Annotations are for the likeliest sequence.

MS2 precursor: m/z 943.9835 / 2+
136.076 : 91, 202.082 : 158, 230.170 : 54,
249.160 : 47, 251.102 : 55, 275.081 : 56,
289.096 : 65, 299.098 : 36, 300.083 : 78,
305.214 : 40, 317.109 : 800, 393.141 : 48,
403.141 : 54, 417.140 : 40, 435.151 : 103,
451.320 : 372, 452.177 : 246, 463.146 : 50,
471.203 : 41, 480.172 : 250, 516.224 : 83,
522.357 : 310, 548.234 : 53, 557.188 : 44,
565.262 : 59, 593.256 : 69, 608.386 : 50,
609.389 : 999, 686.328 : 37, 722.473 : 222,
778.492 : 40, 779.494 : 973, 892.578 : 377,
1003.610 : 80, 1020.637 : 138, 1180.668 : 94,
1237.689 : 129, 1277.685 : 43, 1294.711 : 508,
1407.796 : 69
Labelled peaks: 451.320 [y1 +K[TMTpro]], 522.357 [y2 +A], 609.389 [y3 +S], 722.473 [y4 +I], 779.494 [y5 +G], 892.578 [y6 +L], 1020.637 [y7 +Q], 1180.668 [y8 +C[Carbamidomethyl]], 1237.689 [y9 +G], 1294.711 [y10 +G], 1407.796 [y11 +I], 202.082 [b2 +SN], 317.109 [b3 +D], 480.172 [b4 +Y], 593.256 [b5 +I], 1003.610 [y7-NH3], 1277.685 [y10-NH3], 299.098 [b3-H2O], 300.083 [b3-NH3], 463.146 [b4-NH3], 452.177 [a4], 565.262 [a5], 275.081 [int. GGC[Carbamidomethyl]], 289.096 [int. C[Carbamidomethyl]Q], 393.141 [int. NDY], 403.141 [int. GGC[Carbamidomethyl]Q], 136.076 [imm. Y], 305.214 [tag ion]
Best hit: SNDYIGGC[Carbamidomethyl]QLGISAK[TMTpro] (very strong, 99%)
Mods: carbamidomethylation on C8 and a TMTpro tag on K15
Elemental formula: C74[13C]7H132N20[15N]2O27S
Theoretical neutral mass: 1885.9529 Da
Precursor mass error: -0.2 ppm
Bond coverage: 13 of 14
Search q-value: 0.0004
Protein match: Rabphilin-3A (Rph3a, P47709)
Residues: 637-651
Protein's organism: Rattus norvegicus
Precursor neutral mass: 1885.952 Da

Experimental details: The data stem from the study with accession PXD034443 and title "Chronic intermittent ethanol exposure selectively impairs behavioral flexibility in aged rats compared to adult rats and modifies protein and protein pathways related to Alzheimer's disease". Sample origin: Rattus norvegicus. The proteins had been digested by trypsin. Analysis was carried out on Q Exactive HF.